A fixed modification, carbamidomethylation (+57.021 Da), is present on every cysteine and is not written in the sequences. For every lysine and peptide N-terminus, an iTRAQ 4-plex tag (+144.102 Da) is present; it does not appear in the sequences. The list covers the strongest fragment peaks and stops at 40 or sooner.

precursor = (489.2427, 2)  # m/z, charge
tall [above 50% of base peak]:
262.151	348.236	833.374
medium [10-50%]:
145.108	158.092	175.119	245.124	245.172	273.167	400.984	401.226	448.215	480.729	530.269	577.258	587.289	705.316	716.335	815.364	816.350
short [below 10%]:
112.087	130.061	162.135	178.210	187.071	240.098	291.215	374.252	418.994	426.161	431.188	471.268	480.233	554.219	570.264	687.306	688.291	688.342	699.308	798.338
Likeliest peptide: QQEGESR, firm, 99%
Molecular formula: C35[13C]3H64N13[15N]O16; Explained intensity: 58%; Residues whose order the peaks leave open: none
Matched peaks:
ion	m/z
Imm-R-NH3	112.087
tag ion	145.108
y1-NH3	158.092
y1	175.119
int. EG	187.071
y2-NH3	245.124
a1	245.172
y2	262.151
b1	273.167
b2	401.226
y4-NH3	431.188
y4	448.215
parent-H2O++	480.233
parent-NH3++	480.729
b3	530.269
b4-NH3	570.264
y5	577.258
b4	587.289
y6-H2O	687.306
y6-NH3	688.291
a5	688.342
b5-NH3	699.308
y6	705.316
b5	716.335

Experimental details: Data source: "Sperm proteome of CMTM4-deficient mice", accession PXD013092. The analysed material came from Mus musculus. Pooled sperm proteins reduced with DTT, alkylated with iodoacetamide, trypsin digested overnight, iTRAQ labelled; analysed on a Q Exactive. Recorded for this sample: material: sperm; itraq mix: Cmtm4 knockout and wild type. Digestion protease: trypsin. The mass spectrometer used for acquisition was Q Exactive.